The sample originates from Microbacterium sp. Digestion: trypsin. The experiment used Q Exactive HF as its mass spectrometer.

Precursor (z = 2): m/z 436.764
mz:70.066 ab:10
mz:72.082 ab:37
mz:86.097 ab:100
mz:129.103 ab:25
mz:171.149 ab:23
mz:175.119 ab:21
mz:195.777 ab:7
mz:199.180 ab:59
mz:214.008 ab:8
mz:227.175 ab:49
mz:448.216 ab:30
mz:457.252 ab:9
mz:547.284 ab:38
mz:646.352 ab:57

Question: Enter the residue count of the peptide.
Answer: Length: 8 residues.

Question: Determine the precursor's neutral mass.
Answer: A neutral mass of 871.513 Da follows from (m/z − 1.00728) × 2.

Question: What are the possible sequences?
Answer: ILVVASDR [fairly high, 85%]; else LLVVASDR [very low, 15%]
Leucine and isoleucine cannot be told apart here.

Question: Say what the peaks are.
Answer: 175.119: y1 | 448.216: y4 | 547.284: y5 | 646.352: y6 | 227.175: b2 | 199.180: a2 | 72.082: imm V | 86.097: imm L/I

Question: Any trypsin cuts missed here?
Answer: Zero missed sites.

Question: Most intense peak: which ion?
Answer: Ion imm L/I is the peak at m/z 86.097: the immonium ion of leucine or isoleucine.